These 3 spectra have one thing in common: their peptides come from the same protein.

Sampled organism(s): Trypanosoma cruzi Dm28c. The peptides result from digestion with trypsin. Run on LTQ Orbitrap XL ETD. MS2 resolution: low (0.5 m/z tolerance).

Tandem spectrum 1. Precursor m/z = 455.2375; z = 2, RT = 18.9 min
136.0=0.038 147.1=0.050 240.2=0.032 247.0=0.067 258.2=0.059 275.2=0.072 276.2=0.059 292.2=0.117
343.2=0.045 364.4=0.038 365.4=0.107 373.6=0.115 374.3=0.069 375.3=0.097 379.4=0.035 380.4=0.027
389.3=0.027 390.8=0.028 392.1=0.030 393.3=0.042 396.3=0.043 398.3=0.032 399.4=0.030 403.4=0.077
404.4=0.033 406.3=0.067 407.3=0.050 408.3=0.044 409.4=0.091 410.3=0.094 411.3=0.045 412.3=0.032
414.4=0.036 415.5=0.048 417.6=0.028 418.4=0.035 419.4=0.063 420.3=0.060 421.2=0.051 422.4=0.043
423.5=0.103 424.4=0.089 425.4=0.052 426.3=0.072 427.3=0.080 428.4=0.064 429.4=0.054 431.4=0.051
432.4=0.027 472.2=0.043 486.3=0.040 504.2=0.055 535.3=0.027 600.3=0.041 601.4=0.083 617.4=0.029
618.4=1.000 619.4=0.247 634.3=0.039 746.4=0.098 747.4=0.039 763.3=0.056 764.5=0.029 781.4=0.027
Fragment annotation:
  147.1 y1
  258.2 y2-18
  275.2 b2-17
  276.2 y2
  292.2 b2
  375.3 y3
  389.3 b3-17
  406.3 b3
  486.3 y4-18
  504.2 y4
  535.3 b4
  600.3 y5-18
  601.4 y5-17
  617.4 b5-17
  618.4 y5
  619.4 y5 iso1
  634.3 b5
  746.4 y6
  747.4 y6 iso1
  763.3 b6
  764.5 b6 iso1
Best hit: YKNEVEK
Conf.: 99%
Other candidates: n/a

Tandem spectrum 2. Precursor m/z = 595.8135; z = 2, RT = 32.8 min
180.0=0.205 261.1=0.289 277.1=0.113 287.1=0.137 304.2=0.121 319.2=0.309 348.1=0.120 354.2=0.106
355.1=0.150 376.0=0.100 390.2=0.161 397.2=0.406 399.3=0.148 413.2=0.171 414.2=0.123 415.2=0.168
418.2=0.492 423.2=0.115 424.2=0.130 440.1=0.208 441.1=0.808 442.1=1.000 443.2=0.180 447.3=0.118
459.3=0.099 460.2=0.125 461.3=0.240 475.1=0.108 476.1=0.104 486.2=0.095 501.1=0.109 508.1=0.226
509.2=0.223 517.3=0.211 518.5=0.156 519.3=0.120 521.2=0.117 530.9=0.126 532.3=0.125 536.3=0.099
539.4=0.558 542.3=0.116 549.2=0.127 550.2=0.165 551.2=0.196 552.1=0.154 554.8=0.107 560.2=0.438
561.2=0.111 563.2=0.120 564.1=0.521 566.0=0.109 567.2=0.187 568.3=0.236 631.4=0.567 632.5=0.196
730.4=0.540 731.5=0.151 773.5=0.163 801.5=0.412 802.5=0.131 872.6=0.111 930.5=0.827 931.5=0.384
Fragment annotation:
  261.1 b2
  319.2 y3
  390.2 b3
  418.2 y4
  461.3 b4
  517.3 y5
  539.4 y10^2+
  542.3 b5-18
  560.2 b5
  561.2 b5 iso1
  631.4 y6
  632.5 y6 iso1
  730.4 y7
  731.5 y7 iso1
  773.5 b7
  801.5 y8
  802.5 y8 iso1
  872.6 b8
  930.5 y9
  931.5 y9 iso1
Best hit: IM[Oxidation]EAVNVVGSR
Conf.: 99%
Other candidates: n/a

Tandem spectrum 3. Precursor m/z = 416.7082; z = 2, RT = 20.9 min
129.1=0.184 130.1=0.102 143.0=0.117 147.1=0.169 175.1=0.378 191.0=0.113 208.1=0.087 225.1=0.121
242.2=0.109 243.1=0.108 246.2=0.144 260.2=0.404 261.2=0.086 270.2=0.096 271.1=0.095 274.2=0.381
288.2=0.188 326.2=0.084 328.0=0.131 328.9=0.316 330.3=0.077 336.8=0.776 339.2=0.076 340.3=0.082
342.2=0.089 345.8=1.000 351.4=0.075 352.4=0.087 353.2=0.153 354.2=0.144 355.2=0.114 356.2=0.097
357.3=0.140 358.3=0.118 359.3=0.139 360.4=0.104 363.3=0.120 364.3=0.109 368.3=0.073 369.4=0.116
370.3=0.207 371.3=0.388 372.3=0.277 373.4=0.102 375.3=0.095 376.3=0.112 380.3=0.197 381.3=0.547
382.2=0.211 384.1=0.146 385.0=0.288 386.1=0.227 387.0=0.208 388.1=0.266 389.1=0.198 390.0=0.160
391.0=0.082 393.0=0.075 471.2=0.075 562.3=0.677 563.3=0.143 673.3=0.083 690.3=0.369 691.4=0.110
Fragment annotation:
  143.0 b2
  175.1 y1
  270.2 y2-18
  288.2 y2
  345.8 y5^2+
  381.3 y6^2+
  562.3 y4
  563.3 y4 iso1
  690.3 y5
  691.4 y5 iso1
Best hit: AAQC[Carbamidomethyl]NIR
Conf.: 95%
Other candidates: n/a

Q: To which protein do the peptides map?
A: 40S ribosomal protein S16 (TCDM_14278, V5BQ45).

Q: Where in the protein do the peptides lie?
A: AAQCNIR (30-36), IMEAVNVVGSR (54-64), YKNEVEK (102-108).

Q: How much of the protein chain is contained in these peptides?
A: The sequence coverage is 25 of 149 residues, equal to 17%.